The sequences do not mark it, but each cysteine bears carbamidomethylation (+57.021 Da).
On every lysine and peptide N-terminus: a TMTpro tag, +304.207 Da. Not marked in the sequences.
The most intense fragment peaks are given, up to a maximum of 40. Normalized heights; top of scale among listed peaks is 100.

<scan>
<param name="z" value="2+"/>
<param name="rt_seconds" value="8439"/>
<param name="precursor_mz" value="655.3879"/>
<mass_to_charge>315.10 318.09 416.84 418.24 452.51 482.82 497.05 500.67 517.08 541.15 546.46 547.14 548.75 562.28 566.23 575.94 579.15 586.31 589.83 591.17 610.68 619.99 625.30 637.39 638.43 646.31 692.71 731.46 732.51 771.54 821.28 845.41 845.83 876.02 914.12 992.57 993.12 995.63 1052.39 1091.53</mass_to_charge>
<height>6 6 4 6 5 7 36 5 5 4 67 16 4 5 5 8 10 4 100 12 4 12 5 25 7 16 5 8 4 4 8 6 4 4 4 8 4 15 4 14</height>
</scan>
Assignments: b2 (547.14), precursor-H2O(2+) (646.31), b8 (1091.53), y6 (579.15), b4 (731.46), b7 (992.57), b6 (845.41), y3 (318.09), b1 (418.24), b4 13C (732.51)
Best match: IEALGGFVSL
Match probability: 0.99
Mods: only the fixed ones
Monoisotopic mass: 1308.7614 Da
Error: -0.1 ppm
Explained intensity: 20%
Backbone bonds with an ion: 6 of 9
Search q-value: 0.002
Source protein: Protein phosphatase 1F (Ppm1f, Q8CGA0)
Observed mass: 1308.761 Da
Cleavage: one end was not made by the enzyme
Residues the ladder does not order: A3-L4, S9-L10

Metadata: In terms of species, the sample is from Mus musculus. Conditions of this sample: material: retina; mixed conditions: nine mouse strains at 4, 12 and 18 months, both sexes, plus pooled carrier channel. Proteins were cut into peptides with trypsin. Tandem mass spectra were obtained on Orbitrap Eclipse by means of CID fragmentation. Fragments were measured at unit resolution, so match them within 0.5 m/z.